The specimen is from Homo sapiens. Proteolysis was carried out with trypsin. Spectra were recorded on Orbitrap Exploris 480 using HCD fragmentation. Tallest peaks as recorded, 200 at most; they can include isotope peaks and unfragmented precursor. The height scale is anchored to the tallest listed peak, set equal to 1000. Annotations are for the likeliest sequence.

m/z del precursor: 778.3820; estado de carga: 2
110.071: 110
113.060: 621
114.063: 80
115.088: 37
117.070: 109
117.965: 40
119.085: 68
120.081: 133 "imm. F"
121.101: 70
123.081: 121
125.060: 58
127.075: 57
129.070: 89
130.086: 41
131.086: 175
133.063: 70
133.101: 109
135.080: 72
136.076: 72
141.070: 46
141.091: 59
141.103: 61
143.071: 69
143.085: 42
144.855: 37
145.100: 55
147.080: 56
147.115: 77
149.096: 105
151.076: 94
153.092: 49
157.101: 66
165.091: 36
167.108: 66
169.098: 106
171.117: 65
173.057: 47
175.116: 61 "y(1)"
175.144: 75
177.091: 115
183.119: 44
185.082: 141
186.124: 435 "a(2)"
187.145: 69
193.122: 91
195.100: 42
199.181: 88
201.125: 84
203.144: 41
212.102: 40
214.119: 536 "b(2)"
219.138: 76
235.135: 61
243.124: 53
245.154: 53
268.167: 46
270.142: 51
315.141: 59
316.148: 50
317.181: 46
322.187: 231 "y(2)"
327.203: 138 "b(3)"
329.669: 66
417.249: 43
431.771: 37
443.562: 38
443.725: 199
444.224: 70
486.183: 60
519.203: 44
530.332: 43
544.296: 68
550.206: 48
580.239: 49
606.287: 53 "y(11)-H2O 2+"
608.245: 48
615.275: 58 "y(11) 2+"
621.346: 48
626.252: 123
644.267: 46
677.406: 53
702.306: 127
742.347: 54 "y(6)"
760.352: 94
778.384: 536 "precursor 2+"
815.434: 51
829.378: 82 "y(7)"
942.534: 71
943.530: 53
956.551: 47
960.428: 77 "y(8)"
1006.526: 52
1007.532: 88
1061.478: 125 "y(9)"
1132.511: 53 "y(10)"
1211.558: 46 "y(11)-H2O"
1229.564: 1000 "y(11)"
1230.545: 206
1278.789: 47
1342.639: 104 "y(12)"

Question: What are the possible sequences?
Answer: NVIPATMSASFDFR [0.99]

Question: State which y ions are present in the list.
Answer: y1, y2, y6, y7, y8, y9, y10, y11 and y12.

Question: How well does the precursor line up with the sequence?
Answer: Against the calculated m/z of 778.3823, the error is -0.4 ppm.

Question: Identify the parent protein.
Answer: Aminoacylase-1 (ACY1, Q03154), residues 263 to 276.